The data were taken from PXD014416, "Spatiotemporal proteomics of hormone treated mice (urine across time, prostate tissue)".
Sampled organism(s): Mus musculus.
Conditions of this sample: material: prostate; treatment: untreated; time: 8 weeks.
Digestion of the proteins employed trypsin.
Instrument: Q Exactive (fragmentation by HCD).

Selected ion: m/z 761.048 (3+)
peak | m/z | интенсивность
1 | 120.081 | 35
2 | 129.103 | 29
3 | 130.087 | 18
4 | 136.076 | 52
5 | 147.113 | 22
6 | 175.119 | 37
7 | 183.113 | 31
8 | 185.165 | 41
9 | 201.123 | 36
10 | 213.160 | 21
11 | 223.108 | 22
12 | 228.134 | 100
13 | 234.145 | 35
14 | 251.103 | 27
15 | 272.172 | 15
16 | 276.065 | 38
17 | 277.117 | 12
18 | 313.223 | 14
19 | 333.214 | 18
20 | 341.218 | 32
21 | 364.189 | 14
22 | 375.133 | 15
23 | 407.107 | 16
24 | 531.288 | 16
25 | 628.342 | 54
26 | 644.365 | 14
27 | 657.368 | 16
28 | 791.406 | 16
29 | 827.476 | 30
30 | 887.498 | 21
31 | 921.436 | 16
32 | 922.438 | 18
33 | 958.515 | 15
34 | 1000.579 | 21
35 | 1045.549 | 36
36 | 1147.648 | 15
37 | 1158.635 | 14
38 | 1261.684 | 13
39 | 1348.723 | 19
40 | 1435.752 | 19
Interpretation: GAVLVC(+57.02)DMSSNFLSRPVDVSK
Est. probability: 99%
Lower-ranked matches: none found
Molecular formula: C97H161N27O32S2; Calculated monoisotopic mass: 2280.1242 Da; Explained intensity: 46%; Cleavages seen: 13 of 20; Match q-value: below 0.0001; Observed mass: 2280.122 Da
Marked peaks:
- 120.081: Imm-F
- 129.103: y1-18
- 130.087: y1-17
- 147.113: y1
- 228.134: b3
- 234.145: y2
- 313.223: a4
- 333.214: y3
- 341.218: b4
- 375.133: internal VC(+57.02)D
- 407.107: internal C(+57.02)DM
- 644.365: y6
- 887.498: y8
- 921.436: y16^2+
- 1000.579: y9
- 1147.648: y10
- 1261.684: y11
- 1348.723: y12
- 1435.752: y13